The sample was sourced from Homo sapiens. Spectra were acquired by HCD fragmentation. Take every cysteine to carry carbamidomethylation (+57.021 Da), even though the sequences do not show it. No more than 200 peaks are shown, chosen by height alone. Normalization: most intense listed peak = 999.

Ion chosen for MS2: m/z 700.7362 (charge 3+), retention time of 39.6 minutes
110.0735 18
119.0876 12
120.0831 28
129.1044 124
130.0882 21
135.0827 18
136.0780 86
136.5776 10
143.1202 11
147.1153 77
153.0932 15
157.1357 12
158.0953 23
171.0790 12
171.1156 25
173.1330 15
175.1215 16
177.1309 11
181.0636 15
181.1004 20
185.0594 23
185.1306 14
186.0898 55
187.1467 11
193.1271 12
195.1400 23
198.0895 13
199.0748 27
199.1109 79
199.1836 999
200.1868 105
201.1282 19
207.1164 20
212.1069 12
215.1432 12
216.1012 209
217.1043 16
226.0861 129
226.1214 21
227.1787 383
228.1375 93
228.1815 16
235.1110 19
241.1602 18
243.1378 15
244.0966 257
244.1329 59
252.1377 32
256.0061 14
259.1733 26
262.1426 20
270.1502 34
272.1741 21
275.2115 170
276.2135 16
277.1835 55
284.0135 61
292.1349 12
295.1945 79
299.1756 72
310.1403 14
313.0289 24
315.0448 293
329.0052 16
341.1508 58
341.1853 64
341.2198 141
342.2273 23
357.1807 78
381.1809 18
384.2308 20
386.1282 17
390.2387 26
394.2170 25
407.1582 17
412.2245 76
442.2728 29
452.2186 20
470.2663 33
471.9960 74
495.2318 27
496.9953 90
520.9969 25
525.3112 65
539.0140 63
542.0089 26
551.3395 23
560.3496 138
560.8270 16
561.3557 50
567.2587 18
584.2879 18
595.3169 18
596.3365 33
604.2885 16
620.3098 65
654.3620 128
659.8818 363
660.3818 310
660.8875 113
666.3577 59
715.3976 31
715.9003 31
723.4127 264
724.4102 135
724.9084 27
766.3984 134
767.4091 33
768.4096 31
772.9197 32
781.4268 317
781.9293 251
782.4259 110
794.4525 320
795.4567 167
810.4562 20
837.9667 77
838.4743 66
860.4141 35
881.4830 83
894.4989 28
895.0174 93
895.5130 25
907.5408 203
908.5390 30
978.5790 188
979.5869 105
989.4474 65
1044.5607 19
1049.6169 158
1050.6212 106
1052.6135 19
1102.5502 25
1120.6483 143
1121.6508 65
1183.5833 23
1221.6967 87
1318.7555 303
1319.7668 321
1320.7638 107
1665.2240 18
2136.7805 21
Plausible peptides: {"(+43.01)-LRIINEPTAAAIAYGLDKK": 0.99}
PTMs: carbamylation on the N-terminus; Elemental formula: C94H158N26O28; Monoisotopic mass: 2099.1739 Da; Mass error: +6.1 ppm; Intensity explained: 53%; Cleavages seen: 15 of 18; Measured neutral mass: 2099.187 Da
Interpreted peaks:
- 659.8818: y13²⁺
- 1319.7668: y13 M+1
- 794.4525: y7
- 781.4268: y15²⁺
- 660.3818: y13²⁺ M+1
- 1318.7555: y13
- 723.4127: y6
- 781.9293: y15²⁺ M+1
- 907.5408: y8
- 978.5790: y9
- 275.2115: y2
- 795.4567: y7 M+1
- 1049.6169: y10
- 1120.6483: y11
- 560.3496: y5
- 724.4102: y6 M+1
- 129.1044: a1
- 660.8875: y13²⁺ M+2
- 782.4259: y15²⁺ M+2
- 1320.7638: y13 M+2
- 1050.6212: y10 M+1
- 979.5869: y9 M+1
- 1221.6967: y12
- 136.0780: imm. Y
- 295.1945: b2-H2O
- 357.1807: int(INE)
- 147.1153: y1
- 837.9667: y16²⁺
- 412.2245: int(PTAAA)
- 838.4743: y16²⁺ M+1
- 525.3112: y10²⁺
- 1121.6508: y11 M+1
- 341.1853: int(PTAA)
- 244.1329: int(TAA)
- 341.1508: int(NEP)
- 561.3557: y5 M+1
- 270.1502: int(PTA)
- 470.2663: int(IINE)
- 772.9197: y15-NH3²⁺
- 252.1377: int(PTA-H2O)
- 715.3976: y14-H2O²⁺
- 715.9003: y14-H2O²⁺ M+1
- 908.5390: y8 M+1
- 894.4989: y17²⁺
- 390.2387: y3
- 226.1214: int(TAA-H2O)
- 130.0882: y1-NH3
- 560.8270: y11²⁺
- 276.2135: y2 M+1
- 292.1349: int(AYG)